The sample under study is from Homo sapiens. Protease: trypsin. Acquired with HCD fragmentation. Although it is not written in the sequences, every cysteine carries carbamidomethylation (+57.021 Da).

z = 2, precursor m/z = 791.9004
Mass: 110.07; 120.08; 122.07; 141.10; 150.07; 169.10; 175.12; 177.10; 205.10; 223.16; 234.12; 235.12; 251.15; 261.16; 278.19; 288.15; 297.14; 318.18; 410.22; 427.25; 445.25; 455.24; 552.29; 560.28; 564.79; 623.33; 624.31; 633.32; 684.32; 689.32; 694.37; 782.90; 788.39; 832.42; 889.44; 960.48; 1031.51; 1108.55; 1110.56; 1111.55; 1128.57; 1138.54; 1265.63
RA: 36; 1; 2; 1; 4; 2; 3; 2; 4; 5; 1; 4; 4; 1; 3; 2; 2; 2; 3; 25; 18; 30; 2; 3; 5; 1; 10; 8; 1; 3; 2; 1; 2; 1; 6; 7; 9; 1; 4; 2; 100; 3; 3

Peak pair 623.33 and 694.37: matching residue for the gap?
Observed difference: 71.04. Matching residue: alanine (A). Residue mass: 71.04.

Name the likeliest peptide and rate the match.
GFLHPAATVEDAAQR, 99%

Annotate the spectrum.
175.12 -> y1 | 445.25 -> y4 | 560.28 -> y5 | 689.32 -> y6 | 788.39 -> y7 | 889.44 -> y8 | 960.48 -> y9 | 1031.51 -> y10 | 1128.57 -> y11 | 564.79 -> y11(2+) | 1265.63 -> y12 | 633.32 -> y12(2+) | 205.10 -> b2 | 318.18 -> b3 | 455.24 -> b4 | 552.29 -> b5 | 623.33 -> b6 | 694.37 -> b7 | 1110.56 -> y11-H2O | 1111.55 -> y11-NH3 | 624.31 -> y12-H2O(2+) | 177.10 -> a2 | 427.25 -> a4 | 782.90 -> prec-H2O(2+) | 141.10 -> internal-PA-CO | 169.10 -> internal-PA | 223.16 -> internal-LH-CO | 235.12 -> internal-HP | 251.15 -> internal-LH | 261.16 -> internal-FL | 110.07 -> imm H | 120.08 -> imm F